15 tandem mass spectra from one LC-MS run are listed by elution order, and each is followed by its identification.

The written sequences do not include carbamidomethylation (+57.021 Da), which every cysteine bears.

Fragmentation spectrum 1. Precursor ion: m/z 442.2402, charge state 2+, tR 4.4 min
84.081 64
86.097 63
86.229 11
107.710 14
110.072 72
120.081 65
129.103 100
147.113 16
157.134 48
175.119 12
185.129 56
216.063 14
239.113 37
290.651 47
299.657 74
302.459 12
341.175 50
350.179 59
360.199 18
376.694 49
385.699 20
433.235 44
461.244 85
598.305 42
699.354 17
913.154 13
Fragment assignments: 175.12 is y1 +R, 360.20 is y3 +AN, 461.24 is y4 +T, 598.31 is y5 +H, 299.66 is y5(2+), 699.35 is y6 +T, 350.18 is y6(2+), 385.70 is y7(2+) +A, 185.13 is b2 +LA, 290.65 is y5-H2O(2+), 341.18 is y6-H2O(2+), 376.69 is y7-H2O(2+), 157.13 is a2, 433.24 is precursor-H2O(2+), 239.11 is internal-TH, 86.10 is L/I immonium, 110.07 is H immonium
Best candidate: LATHTANR
Confidence in the match: 99%
Precursor error: -1.5 ppm

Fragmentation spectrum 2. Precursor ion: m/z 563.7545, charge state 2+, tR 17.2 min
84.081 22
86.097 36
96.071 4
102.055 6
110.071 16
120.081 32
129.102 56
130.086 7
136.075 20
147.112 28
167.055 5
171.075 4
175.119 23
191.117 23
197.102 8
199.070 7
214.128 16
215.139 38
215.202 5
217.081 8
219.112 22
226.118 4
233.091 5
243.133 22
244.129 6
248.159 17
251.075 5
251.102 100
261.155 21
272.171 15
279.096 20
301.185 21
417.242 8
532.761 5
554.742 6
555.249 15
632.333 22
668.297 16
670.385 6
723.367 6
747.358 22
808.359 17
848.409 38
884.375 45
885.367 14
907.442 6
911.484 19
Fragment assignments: 147.11 is y1 +K, 261.16 is y2 +N, 417.24 is y4 +GV, 632.33 is y6 +SQ, 747.36 is y7 +D, 848.41 is y8 +T, 279.10 is b2 +DY, 129.10 is y1-H2O, 130.09 is y1-NH3, 244.13 is y2-NH3, 251.10 is a2, 554.74 is precursor-H2O(2+), 84.08 is K-NH3 immonium, 136.08 is Y immonium
Best candidate: DYTDSQGVNK
Confidence in the match: 99%
Precursor error: +0.5 ppm

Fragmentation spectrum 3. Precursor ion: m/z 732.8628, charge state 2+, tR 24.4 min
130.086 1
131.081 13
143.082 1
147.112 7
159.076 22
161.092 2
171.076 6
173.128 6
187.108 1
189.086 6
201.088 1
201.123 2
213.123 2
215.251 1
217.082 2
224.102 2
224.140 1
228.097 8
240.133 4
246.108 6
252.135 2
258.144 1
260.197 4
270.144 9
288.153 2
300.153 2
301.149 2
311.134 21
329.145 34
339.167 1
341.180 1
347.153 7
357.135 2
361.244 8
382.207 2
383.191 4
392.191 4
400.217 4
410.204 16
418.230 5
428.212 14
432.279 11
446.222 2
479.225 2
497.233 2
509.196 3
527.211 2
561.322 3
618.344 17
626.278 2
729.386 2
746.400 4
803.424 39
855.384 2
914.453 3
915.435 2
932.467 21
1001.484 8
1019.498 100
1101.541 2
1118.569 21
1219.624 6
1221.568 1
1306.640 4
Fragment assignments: 147.11 is y1 +K, 260.20 is y2 +L, 361.24 is y3 +T, 432.28 is y4 +A, 561.32 is y5 +E, 618.34 is y6 +G, 746.40 is y7 +Q, 803.42 is y8 +G, 932.47 is y9 +E, 1019.50 is y10 +S, 1118.57 is y11 +V, 1219.62 is y12 +T, 1306.64 is y13 +S, 159.08 is b2 +SA, 246.11 is b3 +S, 347.15 is b4 +T, 446.22 is b5 +V, 130.09 is y1-NH3, 914.45 is y9-H2O, 915.44 is y9-NH3, 1001.48 is y10-H2O, 1101.54 is y11-NH3, 228.10 is b3-H2O, 329.15 is b4-H2O, 428.21 is b5-H2O, 131.08 is a2, 418.23 is a5, 161.09 is internal-ST-CO, 171.08 is internal-ST-H2O, 173.13 is internal-TV-CO, 187.11 is internal-VS, 189.09 is internal-ST, 201.09 is internal-EA, 201.12 is internal-TV, 217.08 is internal-SE, 270.14 is internal-STV-H2O, 288.15 is internal-STV
Best candidate: SASTVSEGQGEATLK
Confidence in the match: 99%
Precursor error: +0.5 ppm

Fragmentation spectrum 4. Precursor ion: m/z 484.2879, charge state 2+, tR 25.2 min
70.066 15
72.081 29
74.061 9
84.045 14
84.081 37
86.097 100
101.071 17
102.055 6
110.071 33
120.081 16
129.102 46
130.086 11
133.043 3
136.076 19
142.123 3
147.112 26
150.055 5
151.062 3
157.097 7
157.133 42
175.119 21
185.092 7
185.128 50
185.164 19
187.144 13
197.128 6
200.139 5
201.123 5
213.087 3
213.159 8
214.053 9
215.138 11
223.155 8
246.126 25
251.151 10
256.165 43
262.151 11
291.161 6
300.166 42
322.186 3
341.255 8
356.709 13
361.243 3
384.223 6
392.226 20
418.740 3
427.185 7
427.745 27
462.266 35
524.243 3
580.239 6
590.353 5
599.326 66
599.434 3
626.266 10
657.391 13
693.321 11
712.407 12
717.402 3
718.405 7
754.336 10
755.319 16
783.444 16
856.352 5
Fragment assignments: 175.12 is y1 +R, 262.15 is y2 +S, 462.27 is y4 +SL, 599.33 is y5 +H, 300.17 is y5(2+), 712.41 is y6 +I, 356.71 is y6(2+), 783.44 is y7 +A, 392.23 is y7(2+), 427.75 is y8(2+) +A, 185.13 is b2 +LA, 256.17 is b3 +A, 291.16 is y5-H2O(2+), 418.74 is y8-H2O(2+), 157.13 is a2, 201.12 is internal-SL, 223.16 is internal-IH-CO, 251.15 is internal-IH, 322.19 is internal-AIH, 86.10 is L/I immonium, 110.07 is H immonium
Best candidate: LAAIHSLSR
Confidence in the match: 99%
Precursor error: +0.2 ppm

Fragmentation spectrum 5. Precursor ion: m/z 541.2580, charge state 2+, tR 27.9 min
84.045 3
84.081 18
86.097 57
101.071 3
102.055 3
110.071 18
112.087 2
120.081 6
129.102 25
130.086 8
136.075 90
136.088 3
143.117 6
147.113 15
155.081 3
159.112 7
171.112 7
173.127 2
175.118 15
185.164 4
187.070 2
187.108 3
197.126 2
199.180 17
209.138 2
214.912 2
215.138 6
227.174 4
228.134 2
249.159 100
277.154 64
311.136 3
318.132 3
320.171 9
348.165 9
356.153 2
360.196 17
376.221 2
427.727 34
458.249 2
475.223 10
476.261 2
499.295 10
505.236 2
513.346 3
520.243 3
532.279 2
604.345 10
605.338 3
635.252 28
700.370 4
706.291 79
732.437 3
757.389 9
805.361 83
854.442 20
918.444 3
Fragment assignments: 175.12 is y1 +R, 360.20 is y3 +AN, 475.22 is y4 +D, 635.25 is y5 +C, 318.13 is y5(2+), 706.29 is y6 +A, 805.36 is y7 +V, 918.44 is y8 +L, 277.15 is b2 +YL, 376.22 is b3 +V, 249.16 is a2, 143.12 is internal-VA-CO, 171.11 is internal-VA, 187.07 is internal-DA, 86.10 is L/I immonium, 112.09 is R-NH3 immonium, 136.08 is Y immonium
Best candidate: YLVACDANR
Confidence in the match: 99%
Precursor error: -0.7 ppm

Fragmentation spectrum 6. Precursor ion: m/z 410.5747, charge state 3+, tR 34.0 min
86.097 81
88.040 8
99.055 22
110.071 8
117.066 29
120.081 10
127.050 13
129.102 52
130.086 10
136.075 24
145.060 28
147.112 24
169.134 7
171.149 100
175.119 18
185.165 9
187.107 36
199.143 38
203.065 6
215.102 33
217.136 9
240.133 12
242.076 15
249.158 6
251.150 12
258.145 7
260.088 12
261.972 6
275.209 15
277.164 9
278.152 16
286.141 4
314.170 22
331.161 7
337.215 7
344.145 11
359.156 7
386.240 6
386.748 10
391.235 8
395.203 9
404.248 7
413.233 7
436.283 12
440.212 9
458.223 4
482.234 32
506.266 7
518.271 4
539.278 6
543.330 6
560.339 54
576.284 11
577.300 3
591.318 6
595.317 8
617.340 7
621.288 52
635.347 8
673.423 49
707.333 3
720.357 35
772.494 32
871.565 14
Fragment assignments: 147.11 is y1 +K, 275.21 is y2 +K, 404.25 is y3 +E, 560.34 is y5 +GV, 673.42 is y6 +L, 337.22 is y6(2+), 772.49 is y7 +V, 386.75 is y7(2+), 871.57 is y8 +V, 436.28 is y8(2+), 543.33 is y10(2+) +DV, 145.06 is b2 +GS, 260.09 is b3 +D, 359.16 is b4 +V, 458.22 is b5 +V, 129.10 is y1-H2O, 130.09 is y1-NH3, 386.24 is y3-H2O, 127.05 is b2-H2O, 242.08 is b3-H2O, 440.21 is b5-H2O, 539.28 is b6-H2O, 117.07 is a2, 331.16 is a4, 286.14 is internal-GVE, 314.17 is internal-DVV, 86.10 is L/I immonium, 88.04 is D immonium
Best candidate: GSDVVVLGVEKK
Confidence in the match: 99%
Precursor error: -0.4 ppm

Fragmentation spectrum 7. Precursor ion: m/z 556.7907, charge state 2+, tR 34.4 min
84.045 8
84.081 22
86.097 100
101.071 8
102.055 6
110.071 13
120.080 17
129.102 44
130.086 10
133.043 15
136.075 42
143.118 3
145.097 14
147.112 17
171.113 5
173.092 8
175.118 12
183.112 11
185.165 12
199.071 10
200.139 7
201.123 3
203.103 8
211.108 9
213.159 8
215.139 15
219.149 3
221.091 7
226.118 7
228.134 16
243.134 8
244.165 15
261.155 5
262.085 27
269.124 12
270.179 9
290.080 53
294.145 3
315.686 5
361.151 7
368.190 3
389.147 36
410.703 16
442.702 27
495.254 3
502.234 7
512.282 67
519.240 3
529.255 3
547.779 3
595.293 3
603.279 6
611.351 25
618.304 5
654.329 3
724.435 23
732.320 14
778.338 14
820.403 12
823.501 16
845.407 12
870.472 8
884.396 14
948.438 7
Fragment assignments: 147.11 is y1 +K, 244.17 is y2 +P, 512.28 is y5 +PGN, 611.35 is y6 +V, 724.44 is y7 +I, 823.50 is y8 +V, 290.08 is b2 +CE, 389.15 is b3 +V, 502.23 is b4 +I, 129.10 is y1-H2O, 130.09 is y1-NH3, 495.25 is y5-NH3, 133.04 is a1, 262.09 is a2, 361.15 is a3, 185.17 is internal-VI-CO, 213.16 is internal-VI, 269.12 is internal-PGN, 368.19 is internal-VPGN, 84.05 is E-H2O immonium, 84.08 is K-NH3 immonium, 86.10 is L/I immonium, 102.06 is E immonium
Best candidate: CEVIVPGNPK
Confidence in the match: 99%
Precursor error: -2.5 ppm

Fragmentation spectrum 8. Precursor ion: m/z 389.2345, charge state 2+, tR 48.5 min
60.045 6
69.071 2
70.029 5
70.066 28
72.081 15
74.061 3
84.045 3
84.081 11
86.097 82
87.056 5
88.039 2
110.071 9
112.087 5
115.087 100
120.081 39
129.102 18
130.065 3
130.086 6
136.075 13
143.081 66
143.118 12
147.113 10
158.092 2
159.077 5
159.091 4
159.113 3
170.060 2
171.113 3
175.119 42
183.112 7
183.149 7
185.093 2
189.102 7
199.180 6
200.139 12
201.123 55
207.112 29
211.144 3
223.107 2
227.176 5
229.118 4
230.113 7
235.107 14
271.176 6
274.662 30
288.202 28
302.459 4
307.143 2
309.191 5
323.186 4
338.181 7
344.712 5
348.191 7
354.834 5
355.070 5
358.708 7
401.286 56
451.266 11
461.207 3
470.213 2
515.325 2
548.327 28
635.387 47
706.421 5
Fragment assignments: 175.12 is y1 +R, 288.20 is y2 +L, 401.29 is y3 +L, 635.39 is y5 +SF, 706.42 is y6 +A, 143.08 is b2 +AA, 230.11 is b3 +S, 158.09 is y1-NH3, 271.18 is y2-NH3, 309.19 is y5-H2O(2+), 344.71 is y6-H2O(2+), 115.09 is a2, 159.08 is internal-AS, 199.18 is internal-LL-CO, 207.11 is internal-SF-CO, 227.18 is internal-LL, 235.11 is internal-SF, 348.19 is internal-SFL, 60.05 is S immonium, 86.10 is L/I immonium, 112.09 is R-NH3 immonium, 120.08 is F immonium
Best candidate: AASFLLR
Confidence in the match: 99%
Precursor error: -0.0 ppm

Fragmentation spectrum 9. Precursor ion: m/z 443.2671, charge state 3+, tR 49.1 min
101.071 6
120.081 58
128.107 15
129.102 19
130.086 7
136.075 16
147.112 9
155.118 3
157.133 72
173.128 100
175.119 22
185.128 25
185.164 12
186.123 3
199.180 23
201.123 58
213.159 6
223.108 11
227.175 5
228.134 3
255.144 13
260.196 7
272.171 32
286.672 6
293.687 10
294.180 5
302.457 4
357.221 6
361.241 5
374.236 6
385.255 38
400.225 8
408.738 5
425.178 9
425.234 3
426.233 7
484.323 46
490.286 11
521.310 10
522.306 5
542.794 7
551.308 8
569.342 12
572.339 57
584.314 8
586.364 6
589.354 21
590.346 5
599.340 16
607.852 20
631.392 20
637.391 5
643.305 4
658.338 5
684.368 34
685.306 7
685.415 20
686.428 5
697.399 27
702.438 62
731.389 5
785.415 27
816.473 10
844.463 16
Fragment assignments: 175.12 is y1 +R, 272.17 is y2 +P, 385.26 is y3 +I, 484.32 is y4 +V, 631.39 is y5 +F, 551.31 is y9(2+), 607.85 is y10(2+) +L, 227.18 is b2 +IL, 569.34 is b5 +RGE, 697.40 is b6 +Q, 844.46 is b7 +F, 255.14 is y2-NH3, 542.79 is y9-NH3(2+), 599.34 is y10-NH3(2+), 199.18 is a2, 816.47 is a7, 101.07 is Q immonium, 120.08 is F immonium
Best candidate: ILRGEQFVIPR
Confidence in the match: 99%
Precursor error: +1.7 ppm
Another precursor seems to contribute: VTYFNIK (2+), giving 147.11 is y1, 201.12 is b2, 260.20 is y2, 374.24 is y3, 521.31 is y4, 684.37 is y5, 785.42 is y6

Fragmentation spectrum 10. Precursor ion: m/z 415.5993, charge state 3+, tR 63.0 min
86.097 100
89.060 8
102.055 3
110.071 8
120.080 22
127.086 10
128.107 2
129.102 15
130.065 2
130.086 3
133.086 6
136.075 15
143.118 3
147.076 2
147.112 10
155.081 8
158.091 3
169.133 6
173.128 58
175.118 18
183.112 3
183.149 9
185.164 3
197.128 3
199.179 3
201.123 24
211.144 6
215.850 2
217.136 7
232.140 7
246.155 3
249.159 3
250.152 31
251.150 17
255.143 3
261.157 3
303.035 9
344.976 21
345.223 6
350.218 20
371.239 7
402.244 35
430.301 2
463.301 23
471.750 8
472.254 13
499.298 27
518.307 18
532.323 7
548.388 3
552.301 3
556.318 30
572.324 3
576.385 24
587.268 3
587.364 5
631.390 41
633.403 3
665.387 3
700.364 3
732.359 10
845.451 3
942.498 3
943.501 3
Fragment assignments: 175.12 is y1 +R, 232.14 is y2 +G, 345.22 is y3 +L, 402.24 is y4 +G, 499.30 is y5 +P, 250.15 is y5(2+), 556.32 is y6 +G, 251.15 is b2 +LH, 350.22 is b3 +V, 463.30 is b4 +I, 576.39 is b5 +L, 158.09 is y1-NH3, 548.39 is a5, 127.09 is internal-GP-CO, 155.08 is internal-GP, 86.10 is L/I immonium, 110.07 is H immonium
Best candidate: LHVILIGPGLGR
Confidence in the match: 99%
Precursor error: -0.3 ppm

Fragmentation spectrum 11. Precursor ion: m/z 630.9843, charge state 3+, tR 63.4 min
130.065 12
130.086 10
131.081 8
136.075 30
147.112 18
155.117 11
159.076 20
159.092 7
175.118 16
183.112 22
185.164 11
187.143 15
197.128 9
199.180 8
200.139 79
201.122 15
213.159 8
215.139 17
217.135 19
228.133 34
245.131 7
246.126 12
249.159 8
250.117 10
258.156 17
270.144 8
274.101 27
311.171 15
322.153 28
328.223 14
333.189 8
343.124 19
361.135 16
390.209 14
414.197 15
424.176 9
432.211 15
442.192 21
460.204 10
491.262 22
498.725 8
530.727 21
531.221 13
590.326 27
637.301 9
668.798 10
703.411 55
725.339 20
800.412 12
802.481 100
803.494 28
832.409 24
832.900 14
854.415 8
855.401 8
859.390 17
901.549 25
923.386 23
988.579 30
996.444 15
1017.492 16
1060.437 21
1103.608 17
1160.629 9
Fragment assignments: 175.12 is y1 +R, 322.15 is y2 +M[Oxidation], 637.30 is y5 +ISD, 923.39 is y8 +GND, 1060.44 is y9 +H, 530.73 is y9(2+), 668.80 is y11(2+) +YL, 725.34 is y12(2+) +L, 832.41 is y14(2+) +TI, 228.13 is b2 +NL, 258.16 is y2-CH4SO, 859.39 is y8-CH4SO, 996.44 is y9-CH4SO, 498.73 is y9-CH4SO(2+), 800.41 is y14-CH4SO(2+), 311.17 is b3-H2O, 200.14 is a2, 328.22 is internal-LTI, 136.08 is Y immonium
Best candidate: NLTILYLHGNDISDM[Oxidation]R
Confidence in the match: 99%
Precursor error: +0.3 ppm
Another precursor seems to contribute: TGDSVVIVTGWK (2+), giving 147.11 is y1, 159.08 is b2, 274.10 is b3, 333.19 is y2, 361.14 is b4, 460.20 is b5, 491.26 is y4, 590.33 is y5, 703.41 is y6, 802.48 is y7, 901.55 is y8, 988.58 is y9, 1103.61 is y10, 1160.63 is y11

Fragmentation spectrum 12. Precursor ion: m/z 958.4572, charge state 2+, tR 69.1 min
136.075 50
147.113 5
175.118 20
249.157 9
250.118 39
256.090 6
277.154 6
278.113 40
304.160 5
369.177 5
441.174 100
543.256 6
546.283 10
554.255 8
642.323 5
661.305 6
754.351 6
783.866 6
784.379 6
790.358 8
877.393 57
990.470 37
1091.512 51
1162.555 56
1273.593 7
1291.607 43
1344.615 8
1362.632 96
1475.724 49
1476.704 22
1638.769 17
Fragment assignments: 175.12 is y1 +R, 304.16 is y2 +E, 546.28 is y4 +EI, 661.31 is y5 +D, 790.36 is y6 +E, 877.39 is y7 +S, 990.47 is y8 +L, 1091.51 is y9 +T, 1162.56 is y10 +A, 1291.61 is y11 +E, 1362.63 is y12 +A, 1475.72 is y13 +I, 1638.77 is y14 +Y, 278.11 is b2 +NY, 441.17 is b3 +Y, 554.26 is b4 +I, 754.35 is b6 +AE, 1273.59 is y11-H2O, 1344.62 is y12-H2O, 250.12 is a2, 249.16 is internal-YI-CO, 277.15 is internal-YI, 136.08 is Y immonium
Best candidate: NYYIAEATLSEDEIER
Confidence in the match: 90%
Precursor error: +7.9 ppm

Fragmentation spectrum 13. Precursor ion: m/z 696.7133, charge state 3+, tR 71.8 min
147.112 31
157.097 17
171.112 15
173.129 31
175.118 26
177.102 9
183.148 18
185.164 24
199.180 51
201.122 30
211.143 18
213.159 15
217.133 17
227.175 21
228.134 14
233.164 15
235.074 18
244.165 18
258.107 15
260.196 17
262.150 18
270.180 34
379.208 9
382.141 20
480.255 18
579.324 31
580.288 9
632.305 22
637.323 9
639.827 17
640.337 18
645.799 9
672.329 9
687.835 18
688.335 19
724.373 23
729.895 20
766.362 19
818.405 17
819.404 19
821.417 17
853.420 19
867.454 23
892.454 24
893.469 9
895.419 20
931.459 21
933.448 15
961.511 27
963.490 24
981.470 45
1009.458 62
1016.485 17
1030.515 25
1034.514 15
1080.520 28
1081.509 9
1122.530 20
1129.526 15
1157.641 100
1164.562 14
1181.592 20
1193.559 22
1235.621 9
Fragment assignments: 147.11 is y1 +K, 260.20 is y2 +L, 961.51 is y8, 1157.64 is y10 +PV, 579.32 is y10(2+), 157.10 is b2 +VG, 818.41 is b8, 672.33 is b7-NH3
Best candidate: VGFGTVQEIPVSLEDKELK
Confidence in the match: 90%
Precursor error: +1.5 ppm
Another precursor seems to contribute: GVLINEEFLDSR (2+), giving 175.12 is y1, 262.15 is y2, 270.18 is b3, 895.42 is y7, 1009.46 is y8, 1235.62 is y10

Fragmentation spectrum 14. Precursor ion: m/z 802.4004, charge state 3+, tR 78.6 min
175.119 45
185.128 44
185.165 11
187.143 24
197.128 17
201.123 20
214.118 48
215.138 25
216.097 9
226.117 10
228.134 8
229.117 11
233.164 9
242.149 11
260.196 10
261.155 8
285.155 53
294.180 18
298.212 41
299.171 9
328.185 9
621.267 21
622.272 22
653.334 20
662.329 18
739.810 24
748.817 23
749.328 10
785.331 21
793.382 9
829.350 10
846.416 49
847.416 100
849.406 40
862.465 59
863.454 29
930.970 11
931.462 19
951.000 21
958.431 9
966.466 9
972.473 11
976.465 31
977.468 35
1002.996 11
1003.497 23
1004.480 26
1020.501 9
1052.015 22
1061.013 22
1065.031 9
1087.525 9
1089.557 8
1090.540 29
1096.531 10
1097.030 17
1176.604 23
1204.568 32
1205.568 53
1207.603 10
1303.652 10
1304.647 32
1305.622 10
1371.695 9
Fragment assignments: 294.18 is y2 +FK, 862.47 is y8, 1176.60 is y11 +SNI, 930.97 is y17(2+), 1004.48 is y18(2+) +M[Oxidation], 1061.01 is y19(2+) +L, 1096.53 is y20(2+) +A, 214.12 is b2 +VN, 285.16 is b3 +A, 972.47 is y18-CH4SO(2+), 1052.02 is y19-H2O(2+), 1087.53 is y20-H2O(2+), 299.17 is internal-NAL, 1097.03 is y20(2+) M+1
Best candidate: VNALM[Oxidation]DEFVGHSNIPDAITAFK
Confidence in the match: 90%
Precursor error: +2.5 ppm

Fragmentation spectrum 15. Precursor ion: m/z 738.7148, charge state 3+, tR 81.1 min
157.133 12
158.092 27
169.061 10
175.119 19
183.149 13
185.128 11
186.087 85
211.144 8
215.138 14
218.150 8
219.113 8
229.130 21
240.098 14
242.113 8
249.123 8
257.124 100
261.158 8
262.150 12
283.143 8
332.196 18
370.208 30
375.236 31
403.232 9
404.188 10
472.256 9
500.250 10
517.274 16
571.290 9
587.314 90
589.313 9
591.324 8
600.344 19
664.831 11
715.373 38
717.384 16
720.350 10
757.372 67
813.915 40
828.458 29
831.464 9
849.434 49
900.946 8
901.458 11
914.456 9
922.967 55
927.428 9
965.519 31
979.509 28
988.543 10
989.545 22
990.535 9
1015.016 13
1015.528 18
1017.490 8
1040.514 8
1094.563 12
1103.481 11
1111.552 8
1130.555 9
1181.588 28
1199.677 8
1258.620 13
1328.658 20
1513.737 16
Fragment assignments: 175.12 is y1 +R, 262.15 is y2 +S, 375.24 is y3 +I, 587.31 is y5 +PD, 715.37 is y6 +Q, 828.46 is y7 +L, 965.52 is y8 +H, 1094.56 is y9 +E, 1181.59 is y10 +S, 1328.66 is y11 +F, 664.83 is y11(2+), 1513.74 is y13 +GQ, 757.37 is y13(2+), 813.92 is y14(2+) +L, 849.43 is y15(2+) +A, 922.97 is y16(2+) +F, 979.51 is y17(2+) +L, 186.09 is b2 +NA, 257.12 is b3 +A, 370.21 is b4 +L, 517.27 is b5 +F, 472.26 is y4-H2O, 720.35 is y12-NH3(2+), 914.46 is y16-NH3(2+), 169.06 is b2-NH3, 240.10 is b3-NH3, 500.25 is b5-NH3, 571.29 is b6-NH3, 1015.53 is b10-H2O, 158.09 is a2, 229.13 is a3, 157.13 is internal-AL-CO, 185.13 is internal-AL, 219.11 is internal-FA, 261.16 is internal-LF, 332.20 is internal-ALF, 403.23 is internal-AALF
Best candidate: NAALFALGQFSEHLQPDISR
Confidence in the match: 99%
Precursor error: -0.2 ppm

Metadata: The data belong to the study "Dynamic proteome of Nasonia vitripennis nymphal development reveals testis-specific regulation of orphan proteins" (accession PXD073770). This sample is of Nasonia vitripennis origin. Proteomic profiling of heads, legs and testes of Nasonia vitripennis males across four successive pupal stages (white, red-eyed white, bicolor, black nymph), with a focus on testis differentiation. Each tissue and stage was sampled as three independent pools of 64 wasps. The peptides come from proteins digested with trypsin. Instrument of acquisition: Q Exactive HF.